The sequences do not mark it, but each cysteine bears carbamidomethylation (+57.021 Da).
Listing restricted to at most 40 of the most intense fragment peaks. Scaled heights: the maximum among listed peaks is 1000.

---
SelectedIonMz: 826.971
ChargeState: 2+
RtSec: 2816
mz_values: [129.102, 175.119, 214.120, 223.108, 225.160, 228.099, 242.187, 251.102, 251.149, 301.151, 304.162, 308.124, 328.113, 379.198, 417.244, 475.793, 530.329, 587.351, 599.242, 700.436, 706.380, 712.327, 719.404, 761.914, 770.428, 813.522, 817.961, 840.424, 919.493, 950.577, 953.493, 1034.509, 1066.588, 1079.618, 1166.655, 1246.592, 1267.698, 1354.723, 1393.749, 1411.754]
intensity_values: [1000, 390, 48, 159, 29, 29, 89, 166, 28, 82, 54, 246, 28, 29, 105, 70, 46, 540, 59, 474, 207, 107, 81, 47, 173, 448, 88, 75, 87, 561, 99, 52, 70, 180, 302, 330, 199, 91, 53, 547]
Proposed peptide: LKGSTSEHLIGLLER (99%)
Theoretical neutral mass: 1651.9257 Da
Bonds covered: 14 of 14
From protein: Small ribosomal subunit protein uS4 (rpsD, A0A1I7N388)
Location: 80-94
Order not fixed by the main ion series: none
Identified fragments: 175.119 y1 | 304.162 y2 | 417.244 y3 | 530.329 y4 | 587.351 y5 | 700.436 y6 | 813.522 y7 | 950.577 y8 | 475.793 y8++ | 1079.618 y9 | 1166.655 y10 | 1267.698 y11 | 1354.723 y12 | 1411.754 y13 | 706.380 y13++ | 770.428 y14++ | 242.187 b2 | 840.424 b8 | 1066.588 b10 | 1393.749 y13-H2O | 761.914 y14-NH3++ | 225.160 b2-NH3 | 817.961 p-H2O++ | 251.149 internal-HL

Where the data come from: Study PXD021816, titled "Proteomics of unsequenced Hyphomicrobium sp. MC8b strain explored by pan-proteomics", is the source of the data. Derived from Hyphomicrobium sp. MC8b. Recorded for this sample: strain: MC8b; material: cells; medium: mineral minimal medium; time: exponential phase; genome: PRJEB40967. The digest was prepared with trypsin. The measurements were made on Q Exactive HF.